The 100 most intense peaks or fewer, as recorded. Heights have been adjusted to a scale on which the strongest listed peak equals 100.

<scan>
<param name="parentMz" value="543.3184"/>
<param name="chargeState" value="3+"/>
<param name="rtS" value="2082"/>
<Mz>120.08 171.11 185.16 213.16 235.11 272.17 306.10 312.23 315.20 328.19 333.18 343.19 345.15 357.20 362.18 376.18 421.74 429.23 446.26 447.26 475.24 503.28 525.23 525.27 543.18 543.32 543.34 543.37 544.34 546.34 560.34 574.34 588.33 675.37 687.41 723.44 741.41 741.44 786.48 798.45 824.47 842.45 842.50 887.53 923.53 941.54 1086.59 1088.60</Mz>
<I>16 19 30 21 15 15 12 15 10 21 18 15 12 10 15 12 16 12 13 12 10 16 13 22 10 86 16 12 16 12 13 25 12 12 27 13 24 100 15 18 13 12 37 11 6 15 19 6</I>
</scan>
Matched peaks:
y3 +GTR 333.18
y4 +L 446.26
y8^2 421.74
y9 +V 941.54
y10 +F 1088.60
b2 +VL 213.16
b3 +V 312.23
b6 +LDF 687.41
b7 +V 786.48
b8 +T 887.53
y8-18 824.47
y9-18 923.53
a2 185.16
prec^3 543.32
internal VLD 328.19
imm(F) 120.08
Call: VLVLDFVTPTPLGTR, probability 99%
Formula: C76H126N18O21
Calculated monoisotopic mass: 1626.9345 Da
Bond coverage: 8 of 14
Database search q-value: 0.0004
Source protein: Thioredoxin reductase 1, cytoplasmic (Txnrd1, Q9JMH6)
Position in protein: 152-166
Stretches of unproven order: V1-L2, L4-D5, P9-P11, G13-R15

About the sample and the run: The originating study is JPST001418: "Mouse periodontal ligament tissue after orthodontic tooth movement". Derived from Mus musculus. Experimental condition: strain: C57BL/6J; material: periodontal ligament, distal side (tension); treatment: orthodontic tooth movement (Ni-Ti coil spring, 25 gf); time: 14 days. The sample was digested using trypsin. Spectra were acquired on TripleTOF 5600.